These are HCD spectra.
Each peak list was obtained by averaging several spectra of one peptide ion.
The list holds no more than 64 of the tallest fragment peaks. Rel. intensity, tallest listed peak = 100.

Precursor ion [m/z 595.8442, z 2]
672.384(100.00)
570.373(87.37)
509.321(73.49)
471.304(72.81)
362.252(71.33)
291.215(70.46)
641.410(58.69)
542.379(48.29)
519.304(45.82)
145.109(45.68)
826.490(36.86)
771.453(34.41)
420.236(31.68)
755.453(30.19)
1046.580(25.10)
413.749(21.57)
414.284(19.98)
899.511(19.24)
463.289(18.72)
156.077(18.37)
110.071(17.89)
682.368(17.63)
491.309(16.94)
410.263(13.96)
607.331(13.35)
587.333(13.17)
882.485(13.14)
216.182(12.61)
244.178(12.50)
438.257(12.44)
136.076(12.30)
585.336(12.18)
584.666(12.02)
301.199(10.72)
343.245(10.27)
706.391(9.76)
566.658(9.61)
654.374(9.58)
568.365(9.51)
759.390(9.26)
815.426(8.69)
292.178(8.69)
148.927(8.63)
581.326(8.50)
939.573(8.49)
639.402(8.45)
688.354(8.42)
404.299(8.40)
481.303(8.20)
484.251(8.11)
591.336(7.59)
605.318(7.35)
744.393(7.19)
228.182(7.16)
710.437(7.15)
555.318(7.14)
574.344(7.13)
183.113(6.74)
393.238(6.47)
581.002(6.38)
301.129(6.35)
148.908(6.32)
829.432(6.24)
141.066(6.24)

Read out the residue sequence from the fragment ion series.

The neutral mass is 1189.674 Da for the 2+ precursor at m/z 595.8442.

The y series goes from the C-terminus, and its starting value is water plus a proton (19.018):
y1 291.215: +272.197 = K(+144.10)
y2 362.252: +71.037 = A
y3 509.321: +147.069 = F
y4 672.384: +163.063 = Y
y5 771.453: +99.069 = V
y6 899.511: +128.058 = Q
Remainder from the last y ion to MH+: 291.17 = F with the terminal +144.10

b series, N-terminal residue first, counted from a proton (1.007):
b1 292.178: +291.171 = F with the terminal +144.10
b2 420.236: +128.058 = Q
b3 519.304: +99.068 = V
b4 682.368: +163.064 = Y
b5 829.432: +147.064 = F
Going from the last b ion to the whole peptide (MH+ minus water): 343.24 = a gap that may be A + K(+144.10) (this step gives no order)

Matched to (+144.10)-FQVYFAK(+144.10), 1189.674 Da calc.

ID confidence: very strong, 99%
Fragment matches: 672.384 -> y4; 509.321 -> y3; 362.252 -> y2; 291.215 -> y1; 519.304 -> b3; 145.109 -> whole tag; 771.453 -> y5; 420.236 -> b2; 899.511 -> y6; 682.368 -> b4; 491.309 -> a3; 587.333 -> precursor-NH3²⁺; 136.076 -> imm Y; 654.374 -> y4-H2O; 292.178 -> b1; 829.432 -> b5